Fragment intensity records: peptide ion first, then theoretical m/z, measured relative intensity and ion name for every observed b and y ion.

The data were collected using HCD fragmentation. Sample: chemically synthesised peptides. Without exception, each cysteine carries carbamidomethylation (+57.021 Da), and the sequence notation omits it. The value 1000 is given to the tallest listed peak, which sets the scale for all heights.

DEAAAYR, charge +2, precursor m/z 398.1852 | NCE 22
(551.294, 1000) (y5)
(245.077, 537) (b2)
(480.257, 415) (y4)
(409.219, 251) (y3)
(316.114, 129) (b3)
(338.182, 85) (y2)
(175.119, 44) (y1)
(680.336, 37) (y6)
(387.151, 26) (b4)
(240.632, 25) (y4++)

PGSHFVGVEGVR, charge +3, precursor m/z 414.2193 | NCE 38
(616.341, 1000) (y6)
(379.172, 863) (b4)
(331.209, 614) (y3)
(175.119, 588) (y1)
(460.251, 424) (y4)
(715.410, 323) (y7)
(526.241, 199) (b5)
(263.624, 178) (b5++)
(862.478, 175) (y8)
(190.090, 151) (b4++)
(559.320, 137) (y5)
(682.331, 110) (b7)
(155.081, 107) (b2)
(500.272, 55) (y9++)
(274.187, 38) (y2)
(242.114, 37) (b3)
(625.309, 33) (b6)
(341.669, 30) (b7++)

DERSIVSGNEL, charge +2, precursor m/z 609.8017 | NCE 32
(700.362, 1000) (b6)
(958.459, 631) (b9)
(601.294, 460) (b5)
(844.416, 360) (b8)
(787.394, 300) (b7)
(1087.501, 269) (b10)
(132.102, 243) (y1)
(544.254, 194) (b10++)
(401.178, 67) (b3)
(488.210, 66) (b4)
(261.145, 57) (y2)
(519.241, 50) (y5)
(479.733, 27) (b9++)
(375.187, 23) (y3)
(618.309, 22) (y6)

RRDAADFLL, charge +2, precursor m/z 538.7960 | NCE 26
(343.172, 1000) (b6++)
(473.249, 291) (b8++)
(416.707, 119) (b7++)
(428.236, 62) (b3)
(132.102, 53) (y1)
(685.338, 40) (b6)
(245.186, 34) (y2)
(649.356, 20) (y6)
(313.210, 18) (b2)
(285.659, 15) (b5++)
(832.406, 13) (b7)
(392.254, 11) (y3)
(499.274, 9) (b4)

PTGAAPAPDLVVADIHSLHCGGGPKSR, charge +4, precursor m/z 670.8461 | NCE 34
(398.203, 1000) (b5)
(646.817, 903) (y12++)
(845.926, 868) (y16++)
(566.293, 856) (b7)
(778.373, 809) (b9)
(327.166, 795) (b4)
(796.392, 727) (y15++)
(955.453, 708) (y9)
(818.394, 697) (y8)
(1155.569, 662) (y11)
(703.359, 625) (y13++)
(658.363, 528) (y7)
(175.119, 395) (y1)
(895.460, 378) (y17++)
(891.457, 373) (b10)
(1068.537, 347) (y10)
(578.288, 337) (y11++)
(256.129, 334) (b3)
(199.108, 318) (b2)
(1292.628, 292) (y12)
(760.873, 275) (y14++)
(495.256, 233) (b6)
(478.230, 221) (y9++)
(1058.042, 219) (y20++)
(262.151, 156) (y2)
(1009.515, 139) (y19++)
(990.525, 135) (b11)
(952.002, 125) (y18++)
(601.342, 124) (y6)
(487.299, 107) (y4)
(469.242, 103) (y13+++)
(863.462, 95) (b18++)
(544.320, 92) (y5)
(409.701, 91) (y8++)
(564.286, 89) (y16+++)
(705.697, 81) (y20+++)
(431.547, 78) (y12+++)
(534.772, 70) (y10++)
(531.263, 65) (y15+++)
(1093.560, 42) (y21++)
(1142.087, 36) (y22++)
(785.406, 26) (y23+++)
(390.246, 26) (y3)

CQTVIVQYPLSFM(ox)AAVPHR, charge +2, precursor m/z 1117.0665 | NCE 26
(1241.646, 1000) (y11)
(409.231, 861) (y3)
(1404.709, 347) (y12)
(602.297, 335) (b5)
(992.487, 304) (b8)
(489.213, 273) (b4)
(1532.768, 250) (y13)
(701.365, 216) (b6)
(1631.836, 177) (y14)
(829.424, 176) (b7)
(289.096, 137) (b2)
(390.144, 123) (b3)
(508.299, 86) (y4)
(1744.920, 84) (y15)
(1031.509, 75) (y9)
(944.477, 40) (y8)
(175.119, 37) (y1)
(579.336, 37) (y5)
(1824.902, 34) (b16)
(973.022, 31) (y17++)
(797.409, 28) (y7)

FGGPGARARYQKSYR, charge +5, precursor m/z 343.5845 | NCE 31
(452.581, 1000) (y11+++)
(484.932, 932) (y12+++)
(425.214, 129) (y3)
(503.939, 124) (y13+++)
(175.119, 114) (y1)
(338.182, 73) (y2)
(433.574, 44) (y10+++)
(536.288, 42) (y8++)
(553.309, 37) (y4)
(205.097, 18) (b2)
(517.270, 14) (b10++)
(422.719, 12) (y6++)
(681.368, 11) (y5)
(500.770, 9) (y7++)
(844.431, 9) (y6)
(409.895, 6) (y9+++)
(213.111, 6) (y3++)
(678.368, 6) (y11++)
(755.405, 5) (y13++)
(459.578, 5) (b13+++)
(277.158, 4) (y4++)
(262.119, 4) (b3)
(341.188, 3) (y5++)

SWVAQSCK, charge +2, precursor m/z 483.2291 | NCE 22
(692.340, 1000) (y6)
(274.119, 781) (b2)
(593.271, 561) (y5)
(373.187, 143) (b3)
(522.234, 96) (y4)
(394.175, 68) (y3)
(439.713, 43) (y7++)
(444.224, 41) (b4)
(147.113, 34) (y1)
(346.673, 32) (y6++)
(307.143, 22) (y2)
(878.419, 7) (y7)

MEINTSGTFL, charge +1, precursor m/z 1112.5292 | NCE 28
(261.090, 1000) (b2)
(589.265, 735) (b5)
(374.174, 476) (b3)
(488.217, 459) (b4)
(834.366, 345) (b8)
(625.319, 301) (y6)
(279.170, 242) (y2)
(676.297, 223) (b6)
(739.362, 212) (y7)
(733.319, 195) (b7)
(524.271, 170) (y5)
(981.435, 164) (b9)
(852.446, 120) (y8)
(437.239, 59) (y4)
(380.218, 59) (y3)

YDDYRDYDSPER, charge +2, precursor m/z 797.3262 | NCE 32
(600.768, 1000) (y9++)
(488.246, 909) (y4)
(1106.406, 475) (b8)
(658.281, 358) (y10++)
(175.119, 246) (y1)
(713.289, 196) (b5)
(828.316, 158) (b6)
(766.337, 117) (y6)
(881.364, 110) (y7)
(1193.438, 78) (b9)
(394.124, 65) (b3)
(1419.534, 58) (b11)
(401.214, 56) (y3)
(279.098, 43) (b2)
(603.273, 34) (y5)
(519.236, 26) (y8++)
(715.795, 18) (y11++)
(304.162, 10) (y2)
(553.707, 7) (b8++)

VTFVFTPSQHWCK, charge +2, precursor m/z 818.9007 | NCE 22
(942.425, 1000) (y7)
(1190.541, 678) (y9)
(1043.473, 556) (y8)
(718.843, 519) (y11++)
(348.192, 327) (b3)
(447.260, 321) (b4)
(645.308, 190) (y10++)
(769.366, 140) (y12++)
(594.329, 135) (b5)
(695.376, 131) (b6)
(1289.609, 120) (y10)
(307.143, 116) (y2)
(493.223, 104) (y3)
(595.774, 104) (y9++)
(630.282, 89) (y4)
(201.123, 69) (b2)
(1436.678, 67) (y11)
(1144.579, 67) (b10)
(147.113, 44) (y1)
(1490.688, 34) (b12)
(522.240, 30) (y8++)
(845.372, 29) (y6)
(471.716, 28) (y7++)
(758.340, 25) (y5)
(1007.520, 22) (b9)

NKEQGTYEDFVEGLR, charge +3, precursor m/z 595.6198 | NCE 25
(474.267, 1000) (y4)
(573.336, 810) (y5)
(835.431, 578) (y7)
(345.224, 433) (y3)
(720.404, 349) (y6)
(1065.448, 319) (b9)
(964.473, 238) (y8)
(533.228, 211) (b9++)
(658.315, 206) (b6)
(821.379, 154) (b7)
(1212.517, 149) (b10)
(500.246, 112) (b4)
(606.762, 99) (b10++)
(287.171, 94) (y5++)
(360.706, 92) (y6++)
(475.714, 85) (b8++)
(950.421, 81) (b8)
(564.272, 81) (y9++)
(1127.537, 80) (y9)
(175.119, 78) (y1)
(243.145, 71) (b2)
(656.296, 66) (b11++)
(557.268, 49) (b5)
(372.188, 49) (b3)
(329.661, 42) (b6++)
(288.203, 35) (y2)
(411.193, 14) (b7++)
(835.905, 14) (y14++)
(418.219, 13) (y7++)
(707.336, 13) (y12++)
(482.740, 12) (y8++)
(237.637, 9) (y4++)

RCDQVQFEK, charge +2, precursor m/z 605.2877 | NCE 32
(787.352, 1000) (b6)
(659.293, 639) (b5)
(147.113, 579) (y1)
(560.225, 542) (b4)
(1063.463, 441) (b8)
(423.224, 398) (y3)
(432.166, 393) (b3)
(934.420, 385) (b7)
(276.155, 281) (y2)
(330.150, 189) (b5++)
(394.179, 129) (b6++)
(551.282, 97) (y4)
(467.714, 78) (b7++)
(280.616, 78) (b4++)
(778.409, 75) (y6)
(317.139, 37) (b2)
(650.351, 33) (y5)
(1053.467, 28) (y8)
(532.235, 16) (b8++)
(893.436, 12) (y7)